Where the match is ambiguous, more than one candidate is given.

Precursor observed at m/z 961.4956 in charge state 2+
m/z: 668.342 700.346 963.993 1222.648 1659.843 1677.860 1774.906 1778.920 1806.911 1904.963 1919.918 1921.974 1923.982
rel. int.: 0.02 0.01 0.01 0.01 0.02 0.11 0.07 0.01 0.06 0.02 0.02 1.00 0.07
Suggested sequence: FPPPNFPGPRFPPPNFP, 0.90
Molecular formula: C97H128N22O20; Matched intensity: 91%; Bonds covered: 6 of 16; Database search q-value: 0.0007; Peptide ends: one end was not made by the enzyme; Order not shown by the fragments: P3-F6, P7-F11, P12-N15
Peaks accounted for: precursor at 1921.974 | y15 at 1677.860 | y16 at 1774.906 | b16 at 1806.911 | b15 at 1659.843 | y6 at 668.342 | a16 at 1778.920 | b6 at 700.346 | y11 at 1222.648

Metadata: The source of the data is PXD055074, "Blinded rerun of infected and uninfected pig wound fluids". The sample was sourced from Sus scrofa domesticus. Conditions of this sample: material: wound fluid from dressing; time: 24 hours post infection (day 1); extract: endogenous peptides (30 kDa filtrate). Proteins were cut into peptides with trypsin. The instrument in this experiment was timsTOF HT.